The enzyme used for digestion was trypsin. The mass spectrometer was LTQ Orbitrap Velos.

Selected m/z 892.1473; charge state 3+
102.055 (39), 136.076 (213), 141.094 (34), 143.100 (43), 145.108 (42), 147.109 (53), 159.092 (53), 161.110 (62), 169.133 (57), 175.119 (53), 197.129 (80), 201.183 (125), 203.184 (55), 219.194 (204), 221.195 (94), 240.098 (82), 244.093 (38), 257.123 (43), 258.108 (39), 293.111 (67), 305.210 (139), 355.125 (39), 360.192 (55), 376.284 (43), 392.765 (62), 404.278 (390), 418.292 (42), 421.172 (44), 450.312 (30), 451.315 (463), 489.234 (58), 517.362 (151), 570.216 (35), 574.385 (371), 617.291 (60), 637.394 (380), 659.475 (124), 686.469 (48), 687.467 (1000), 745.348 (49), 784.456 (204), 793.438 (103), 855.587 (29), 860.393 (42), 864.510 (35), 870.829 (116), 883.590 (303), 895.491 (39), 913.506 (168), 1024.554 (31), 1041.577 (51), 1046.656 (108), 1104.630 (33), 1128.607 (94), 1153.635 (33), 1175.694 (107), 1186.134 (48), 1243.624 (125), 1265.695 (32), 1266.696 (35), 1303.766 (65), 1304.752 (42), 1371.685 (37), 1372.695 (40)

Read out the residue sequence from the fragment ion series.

Precursor at m/z 892.1473 and 3+, hence neutral mass 2673.420 Da.

From the C-terminus, the y series, with water plus one proton (19.018) as its origin:
y1 451.315: +432.297 = K(+304.21)
y2 637.394: +186.079 = W
y3 784.456: +147.062 = F
y4 913.506: +129.050 = E
y5 1041.577: +128.071 = Q
y6 1128.607: +87.030 = S
y7 1243.624: +115.017 = D
y8 1371.685: +128.061 = Q
What remains between the final y ion and the whole peptide (MH+)? 1302.74 = residues left unassigned

We read the b series from the N-terminus, starting from a proton (1.007):
b1 404.278: +403.271 = V with the terminal +304.21
b2 517.362: +113.084 = L/I
b3 574.385: +57.023 = G
b4 687.467: +113.082 = L/I
b6 883.590: +196.123 = tentatively P + V, order unknown
b7 1046.656: +163.066 = Y
b8 1175.694: +129.038 = E
b9 1303.766: +128.072 = Q

These steps get as far as (+304.21)-VLGL[196.123]YEQQDSQEFWK(+304.21), leaving the gaps open. L stands for leucine or isoleucine, which have the same mass.

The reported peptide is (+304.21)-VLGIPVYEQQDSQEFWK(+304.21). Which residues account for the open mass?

196.123 Da is PV, whose residues add up to 196.121.
Its calculated mass is 2673.426 Da, and the precursor gives 2673.420.

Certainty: 0.99
Fragment assignments: y1 451.315; y2 637.394; y3 784.456; y4 913.506; y5 1041.577; y6 1128.607; y7 1243.624; y8 1371.685; b1 404.278; b2 517.362; b3 574.385; b4 687.467; b6 883.590; b7 1046.656; b8 1175.694; b9 1303.766; y4-H2O 895.491; y5-NH3 1024.554; a1 376.284; a4 659.475; internal PV-CO 169.133; internal PV 197.129; internal EQ-H2O 240.098; internal QD 244.093; internal QQ 257.123; internal EQ 258.108; internal YE 293.111; internal PVY 360.192; internal YEQ 421.172; internal PVYE 489.234; internal PVYEQ 617.291; internal PVYEQQ 745.348; immonium E 102.055; immonium Y 136.076; immonium W 159.092; intact tag 305.210; y8 iso1 1372.695